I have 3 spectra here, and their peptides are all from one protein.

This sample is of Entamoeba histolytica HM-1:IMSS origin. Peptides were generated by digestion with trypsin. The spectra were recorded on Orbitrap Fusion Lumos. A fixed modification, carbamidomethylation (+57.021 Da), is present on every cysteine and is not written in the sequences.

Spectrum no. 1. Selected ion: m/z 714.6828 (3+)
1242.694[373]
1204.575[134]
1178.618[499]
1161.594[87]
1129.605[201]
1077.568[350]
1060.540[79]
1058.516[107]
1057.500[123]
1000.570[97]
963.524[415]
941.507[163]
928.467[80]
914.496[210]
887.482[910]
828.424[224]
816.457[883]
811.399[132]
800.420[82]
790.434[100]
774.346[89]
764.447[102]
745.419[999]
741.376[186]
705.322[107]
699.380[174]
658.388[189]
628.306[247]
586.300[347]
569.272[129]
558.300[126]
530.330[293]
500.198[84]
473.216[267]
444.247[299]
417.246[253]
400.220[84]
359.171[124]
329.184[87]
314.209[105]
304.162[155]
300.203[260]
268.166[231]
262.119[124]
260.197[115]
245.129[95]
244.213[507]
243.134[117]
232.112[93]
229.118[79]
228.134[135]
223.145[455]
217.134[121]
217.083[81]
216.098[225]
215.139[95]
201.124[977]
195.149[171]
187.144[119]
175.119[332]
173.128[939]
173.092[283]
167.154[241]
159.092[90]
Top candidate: ATLNSAM(+15.99)CVTNFASQLIER
Conf.: very strong
Annotated peaks:
175.119 → y1 +R
304.162 → y2 +E
417.246 → y3 +I
530.330 → y4 +L
658.388 → y5 +Q
745.419 → y6 +S
816.457 → y7 +A
963.524 → y8 +F
1077.568 → y9 +N
1178.618 → y10 +T
173.092 → b2 +AT
400.220 → b4 +LN
705.322 → b7 +SAM(+15.99)
1060.540 → y9-17
1161.594 → y10-17
268.166 → b3-18
329.184 → int(TLN)

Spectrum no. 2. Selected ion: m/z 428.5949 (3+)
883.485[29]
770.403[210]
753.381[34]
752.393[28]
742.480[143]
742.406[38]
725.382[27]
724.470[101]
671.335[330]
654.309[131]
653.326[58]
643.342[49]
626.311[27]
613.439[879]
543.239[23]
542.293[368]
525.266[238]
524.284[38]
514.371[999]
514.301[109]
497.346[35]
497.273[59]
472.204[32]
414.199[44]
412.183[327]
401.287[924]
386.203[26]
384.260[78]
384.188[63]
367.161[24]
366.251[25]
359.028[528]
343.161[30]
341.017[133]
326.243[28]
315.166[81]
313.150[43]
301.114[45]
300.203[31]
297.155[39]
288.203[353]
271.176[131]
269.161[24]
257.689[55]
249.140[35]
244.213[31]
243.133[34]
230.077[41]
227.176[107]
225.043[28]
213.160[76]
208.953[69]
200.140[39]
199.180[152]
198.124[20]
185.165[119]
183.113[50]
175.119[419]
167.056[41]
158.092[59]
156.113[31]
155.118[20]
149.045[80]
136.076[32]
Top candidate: KADNLEVILLR
Conf.: very strong
Annotated peaks:
175.119 → y1 +R
288.203 → y2 +L
401.287 → y3 +L
514.371 → y4 +I
257.689 → y4(2+)
613.439 → y5 +V
742.480 → y6 +E
200.140 → b2 +KA
315.166 → b3 +D
542.293 → b5 +NL
671.335 → b6 +E
770.403 → b7 +V
883.485 → b8 +I
158.092 → y1-17
271.176 → y2-17
384.260 → y3-17
497.346 → y4-17
724.470 → y6-18
183.113 → b2-17
297.155 → b3-18
412.183 → b4-17
524.284 → b5-18
525.266 → b5-17
653.326 → b6-18
654.309 → b6-17
752.393 → b7-18
753.381 → b7-17
514.301 → a5
643.342 → a6
742.406 → a7
185.165 → int(VI-28)
199.180 → int(IL-28)
213.160 → int(VI)
227.176 → int(IL)
230.077 → int(DN)
243.133 → int(LE)
301.114 → int(ADN)
326.243 → int(VIL)
343.161 → int(DNL)
414.199 → int(ADNL)
472.204 → int(DNLE)

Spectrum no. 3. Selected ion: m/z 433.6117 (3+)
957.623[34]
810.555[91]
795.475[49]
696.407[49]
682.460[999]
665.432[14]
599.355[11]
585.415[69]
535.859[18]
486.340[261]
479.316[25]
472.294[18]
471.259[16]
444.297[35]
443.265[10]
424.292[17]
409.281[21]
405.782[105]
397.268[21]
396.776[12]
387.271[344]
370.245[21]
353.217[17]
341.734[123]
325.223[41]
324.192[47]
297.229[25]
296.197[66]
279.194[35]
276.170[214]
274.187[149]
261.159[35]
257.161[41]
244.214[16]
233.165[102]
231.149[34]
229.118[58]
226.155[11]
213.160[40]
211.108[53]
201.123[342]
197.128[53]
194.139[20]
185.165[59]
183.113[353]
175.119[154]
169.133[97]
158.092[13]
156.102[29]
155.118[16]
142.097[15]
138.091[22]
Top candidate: EVIFKPVVIVR
Conf.: very strong
Annotated peaks:
175.119 → y1 +R
274.187 → y2 +V
387.271 → y3 +I
194.139 → y3(2+)
486.340 → y4 +V
682.460 → y6 +PV
341.734 → y6(2+)
810.555 → y7 +K
405.782 → y7(2+)
957.623 → y8 +F
479.316 → y8(2+)
535.859 → y9(2+) +I
229.118 → b2 +EV
158.092 → y1-17
257.161 → y2-17
370.245 → y3-17
665.432 → y6-17
397.268 → y7-17(2+)
211.108 → b2-18
324.192 → b3-18
471.259 → b4-18
599.355 → b5-18
696.407 → b6-18
795.475 → b7-18
201.123 → a2
169.133 → int(PV-28)
185.165 → int(VI-28)
197.128 → int(PV)
213.160 → int(VI)
226.155 → int(KP)
233.165 → int(IF-28)
261.159 → int(IF)
276.170 → int(FK)
296.197 → int(PVV)
325.223 → int(KPV)
409.281 → int(PVVI)
424.292 → int(KPVV)
472.294 → int(FKPV)

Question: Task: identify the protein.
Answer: Actin-related protein 2/3 complex subunit 4 (EHI_030820, C4LSV0).

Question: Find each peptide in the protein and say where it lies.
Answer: ATLNSAMCVTNFASQLIER (14-32), EVIFKPVVIVR (45-55), KADNLEVILLR (90-100).

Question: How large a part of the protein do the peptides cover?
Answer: Sequence coverage is 21% (41 of 191 residues).